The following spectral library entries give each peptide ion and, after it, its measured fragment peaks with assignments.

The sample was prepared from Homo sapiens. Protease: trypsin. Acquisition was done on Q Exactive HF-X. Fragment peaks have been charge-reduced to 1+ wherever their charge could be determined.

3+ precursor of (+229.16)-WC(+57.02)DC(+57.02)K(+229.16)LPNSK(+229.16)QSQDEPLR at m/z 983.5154
112.087, 2 = immonium R-NH3 / 138.055, 1 / 155.126, 4 / 156.124, 4 / 158.093, 1 = y1-NH3 / 158.131, 2 / 158.136, 3 / 173.150, 4 / 175.119, 17 = y1 / 175.157, 1
176.160, 3 / 186.153, 2 / 188.160, 2 / 230.171, 35 = tag ion / 368.230, 4 = y3-NH3 / 385.257, 28 = y3 / 388.256, 3 = a1 / 416.251, 6 = b1 / 496.290, 5 = y4-H2O / 514.300, 35 = y4
576.281, 2 = b2 / 629.327, 2 = y5 / 631.381, 2 = int. C(+57.02)K(+229.16)L / 691.309, 17 = b3 / 844.421, 4 = y7 / 868.368, 2 / 972.477, 2 = y8 / 1053.480, 3 / 1114.572, 4 / 1139.564, 4
1166.564, 6 / 1180.603, 6 = a5 / 1208.600, 15 = b5 / 1293.688, 10 = a6 / 1321.682, 14 = b6 / 1329.736, 1 = y9 / 1416.769, 2 = y10 / 1471.748, 3 / 1513.776, 1 = y11-NH3 / 1532.781, 3 = b8
1593.859, 5 / 1627.864, 19 = y12 / 1740.949, 4 = y13 / 1744.949, 3 / 1977.071, 2 = b10 / 2104.128, 5 / 2258.238, 15 = y15 / 2278.125, 2 / 2373.261, 2 = y16 / 2435.248, 25 = b14
2533.294, 5 = y17 / 2564.288, 8 = b15 / 2617.283, 1 / 2639.304, 2 / 2661.343, 2 = b16 / 2719.372, 5 / 2756.371, 2 / 2775.396, 17 / 2775.419, 2 / 2792.417, 62
2857.539, 1 / 2888.512, 3 / 2931.521, 16 / 2948.542, 100 = parent
Match probability: 99%

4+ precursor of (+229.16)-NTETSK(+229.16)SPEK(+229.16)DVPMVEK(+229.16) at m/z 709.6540
110.071, 3 / 155.126, 2 / 173.150, 3 / 175.119, 6 / 176.160, 2 / 186.153, 2 / 188.160, 2 / 229.101, 2 / 230.171, 33 = tag ion / 287.192, 2
344.214, 4 = b1 / 359.183, 2 / 376.277, 11 = y1 / 377.194, 31 / 496.241, 4 / 505.319, 8 = y2 / 519.314, 4 / 547.309, 8 / 574.305, 3 = b3 / 604.389, 7 = y3
675.355, 3 = b4 / 699.391, 2 = int. PEK(+229.16)D / 735.430, 4 = y4 / 832.482, 26 = y5 / 931.551, 8 = y6 / 1042.544, 11 / 1119.644, 4 = b6 / 1178.681, 2 = a7 / 1206.677, 5 = b7 / 1262.181, 3
1262.698, 2 / 1403.846, 3 = y8 / 1432.772, 4 = b9 / 1629.936, 5 = y10 / 1716.964, 2 = y11 / 1730.916, 2 / 1748.936, 24 / 1820.009, 4 / 1833.075, 3 / 1847.001, 8
1888.041, 2 = b11-NH3 / 1905.058, 79 = b11 / 1976.133, 4 = a12 / 2004.127, 18 = b12 / 2101.185, 3 = b13 / 2127.148, 4 / 2205.227, 2 / 2232.219, 6 = b14 / 2262.305, 3 = y14 / 2331.293, 2 = b15
2451.320, 2 / 2460.331, 2 = b16 / 2492.399, 3 = y16 / 2508.348, 2 / 2521.361, 5 / 2527.375, 4 / 2606.440, 6 / 2634.458, 2 / 2661.458, 11 / 2678.477, 48
2681.485, 25 / 2791.581, 2 / 2818.591, 6 / 2835.605, 100 = parent
Match probability: 99%

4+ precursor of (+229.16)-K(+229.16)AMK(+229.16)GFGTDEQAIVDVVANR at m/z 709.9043
101.071, 7 = immonium Q / 102.055, 2 = immonium E / 110.072, 5 / 120.081, 3 = immonium F / 136.076, 4 / 157.134, 3 / 158.093, 3 = y1-NH3 / 173.150, 2 / 175.119, 12 = y1 / 185.165, 3
187.108, 4 = int. VD-CO / 215.103, 5 = int. VD / 230.171, 13 = tag ion / 248.182, 2 / 272.136, 5 = y2-NH3 / 289.163, 2 = y2 / 314.172, 7 = int. VDV / 326.147, 3 / 328.188, 3 = int. IVD / 343.174, 5 = y3-NH3
360.200, 9 = y3 / 442.242, 2 = y4-NH3 / 459.269, 14 = y4 / 558.338, 32 = y5 / 587.430, 4 = b1 / 658.467, 2 = b2 / 673.363, 32 = y6 / 772.434, 36 = y7 / 856.503, 2 / 863.004, 3
885.518, 10 = y8 / 956.555, 10 = y9 / 1146.767, 5 = b4 / 1203.789, 3 = b5 / 1322.863, 5 = a6 / 1350.859, 6 = b6 / 1377.707, 3 / 1407.879, 5 = b7 / 1467.829, 3 / 1468.835, 9
1480.932, 5 = a8 / 1508.928, 4 = b8 / 1525.950, 3 / 1551.970, 4 / 1595.875, 5 / 1605.946, 3 = b9-H2O / 1613.902, 4 / 1623.955, 100 = b9 / 1696.940, 2 / 1725.002, 11 = a10
1727.938, 2 / 1752.999, 61 = b10 / 1770.024, 29 / 1795.971, 3 / 1835.047, 4 / 1853.062, 49 = a11 / 1863.041, 8 = b11-H2O / 1881.057, 99 = b11 / 1907.077, 11 / 1924.099, 10 = a12
1935.071, 9 = b12-NH3 / 1952.094, 42 = b12 / 2128.326, 3 / 2280.280, 2
Match probability: 99%

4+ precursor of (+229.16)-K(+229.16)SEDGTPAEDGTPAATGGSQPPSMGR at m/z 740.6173
101.071, 5 = immonium Q / 110.072, 11 / 141.103, 22 = int. PA-CO / 159.077, 4 = int. GT / 169.098, 38 = int. PA / 175.120, 7 = y1 / 198.088, 4 = int. SQ-H2O / 216.099, 6 = int. SQ / 230.171, 14 = tag ion / 232.141, 6 = y2
240.135, 19 = int. PAA / 256.095, 4 / 282.144, 4 = int. PPS / 298.141, 8 = int. PAE / 323.172, 4 = int. QPP / 341.183, 6 = int. TPAA / 413.167, 10 = int. PAED / 450.214, 6 = y4 / 487.235, 4 = y10^2+ / 488.218, 4
547.267, 25 = y5 / 584.288, 8 / 587.430, 5 = b1 / 627.293, 12 = y6-NH3 / 644.320, 100 = y6 / 755.353, 4 = y7-NH3 / 772.380, 4 = y7 / 803.505, 5 = b3 / 859.411, 6 = y8 / 916.436, 16 = y9
918.532, 46 = b4 / 973.455, 26 = y10 / 975.553, 10 = b5 / 1032.572, 9 / 1048.608, 24 = a6 / 1058.591, 17 = b6-H2O / 1074.504, 20 = y11 / 1076.603, 77 = b6 / 1127.530, 4 = y12-H2O / 1129.630, 5
1145.541, 11 = y12 / 1155.644, 6 = b7-H2O / 1173.655, 5 = b7 / 1216.579, 5 = y13 / 1216.698, 8 = a8 / 1244.693, 47 = b8 / 1295.617, 5 = y14-H2O / 1313.629, 11 = y14 / 1345.742, 6 = a9 / 1373.736, 41 = b9
1470.753, 6 = b10-H2O / 1488.764, 55 = b10 / 1527.773, 5 = b11-H2O / 1545.785, 51 = b11 / 1600.828, 10 / 1602.814, 19 / 1610.812, 5 / 1618.839, 22 = a12 / 1628.822, 41 = b12-H2O / 1646.833, 43 = b12
1679.869, 7 / 1697.880, 13 / 1725.876, 5 = b13-H2O / 1814.922, 5 = b14
Match probability: 99%

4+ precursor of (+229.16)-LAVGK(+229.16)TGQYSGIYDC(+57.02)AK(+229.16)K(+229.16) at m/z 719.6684
110.072, 3 / 120.081, 3 / 136.076, 6 = immonium Y / 155.126, 2 / 156.124, 2 / 173.150, 5 / 175.119, 4 / 175.157, 2 / 176.160, 3 / 186.153, 3
188.160, 3 / 230.171, 50 = tag ion / 248.181, 2 / 263.070, 2 / 315.260, 6 = a1 / 343.255, 11 = b1 / 376.277, 10 = y1 / 414.293, 9 = b2 / 513.361, 5 = b3 / 660.305, 3
731.343, 5 / 733.535, 3 = y2 / 804.573, 2 = y3 / 807.479, 2 / 809.485, 4 / 927.643, 3 = b5 / 964.604, 27 = y4 / 977.410, 3 / 1028.689, 2 = b6 / 1079.629, 5 = y5
1085.710, 2 = b7 / 1185.774, 3 = a8 / 1213.770, 9 = b8 / 1242.694, 7 = y6 / 1283.719, 3 / 1348.839, 2 = a9 / 1376.836, 4 = b9 / 1408.803, 2 / 1412.803, 2 = y8 / 1463.865, 3 = b10
1499.834, 5 = y9 / 1520.889, 8 = b11 / 1633.974, 5 = b12 / 1662.894, 4 = y10 / 1847.983, 3 = y12 / 1912.064, 8 = b14 / 1949.027, 2 = y13 / 2093.112, 9 / 2157.223, 2 / 2206.180, 3
2363.309, 4 = y15 / 2377.289, 4 / 2462.377, 4 = y16 / 2490.361, 3 / 2533.414, 8 = y17 / 2561.405, 11 / 2567.423, 8 / 2646.496, 8 / 2700.515, 3 / 2703.525, 6
2719.539, 84 / 2831.638, 2 / 2858.646, 6 / 2875.659, 100 = parent
Match probability: 99%